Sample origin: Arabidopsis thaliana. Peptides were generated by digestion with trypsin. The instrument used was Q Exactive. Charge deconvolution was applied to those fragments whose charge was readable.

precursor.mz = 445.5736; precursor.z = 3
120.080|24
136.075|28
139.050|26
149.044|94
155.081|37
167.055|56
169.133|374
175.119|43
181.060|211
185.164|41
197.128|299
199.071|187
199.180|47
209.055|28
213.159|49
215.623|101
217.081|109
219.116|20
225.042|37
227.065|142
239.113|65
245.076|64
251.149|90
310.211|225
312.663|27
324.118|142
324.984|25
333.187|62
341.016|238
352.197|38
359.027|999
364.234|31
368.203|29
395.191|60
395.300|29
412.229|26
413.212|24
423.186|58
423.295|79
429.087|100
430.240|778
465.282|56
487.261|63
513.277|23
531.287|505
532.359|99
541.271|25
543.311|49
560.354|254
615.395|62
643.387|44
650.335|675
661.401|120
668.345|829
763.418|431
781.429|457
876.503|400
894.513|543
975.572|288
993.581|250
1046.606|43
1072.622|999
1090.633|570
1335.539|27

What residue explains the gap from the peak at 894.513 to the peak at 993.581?
With a residue mass of 99.068, valine (V) matches the gap of 99.068.

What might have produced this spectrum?
* EDPVILHTPTGR, 99%

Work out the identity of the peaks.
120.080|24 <n/a>
136.075|28 <n/a>
139.050|26 <n/a>
149.044|94 <n/a>
155.081|37 <n/a>
167.055|56 <n/a>
169.133|374 <int(PV-CO)>
175.119|43 <y1>
181.060|211 <n/a>
185.164|41 <int(VI-CO)>
197.128|299 <int(PV)>
199.071|187 <n/a>
199.180|47 <n/a>
209.055|28 <n/a>
213.159|49 <int(VI)>
215.623|101 <y4^2>
217.081|109 <a2>
219.116|20 <n/a>
225.042|37 <n/a>
227.065|142 <b2-H2O>
239.113|65 <int(HT)>
245.076|64 <b2>
251.149|90 <int(LH)>
310.211|225 <int(PVI)>
312.663|27 <n/a>
324.118|142 <b3-H2O>
324.984|25 <n/a>
333.187|62 <y3>
341.016|238 <n/a>
352.197|38 <int(LHT)>
359.027|999 <n/a>
364.234|31 <int(ILH)>
368.203|29 <n/a>
395.191|60 <n/a>
395.300|29 <n/a>
412.229|26 <y4-H2O>
413.212|24 <y4-NH3>
423.186|58 <b4-H2O>
423.295|79 <int(PVIL)>
429.087|100 <n/a>
430.240|778 <y4>
465.282|56 <int(ILHT)>
487.261|63 <n/a>
513.277|23 <y5-H2O>
531.287|505 <y5>
532.359|99 <n/a>
541.271|25 <n/a>
543.311|49 <n/a>
560.354|254 <int(PVILH)>
615.395|62 <n/a>
643.387|44 <n/a>
650.335|675 <y6-H2O>
661.401|120 <int(PVILHT)>
668.345|829 <y6>
763.418|431 <y7-H2O>
781.429|457 <y7>
876.503|400 <y8-H2O>
894.513|543 <y8>
975.572|288 <y9-H2O>
993.581|250 <y9>
1046.606|43 <n/a>
1072.622|999 <y10-H2O>
1090.633|570 <y10>
1335.539|27 <n/a>

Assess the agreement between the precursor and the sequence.
The m/z should be 445.5736 in theory, so the error is 0.0 ppm.

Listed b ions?
b2.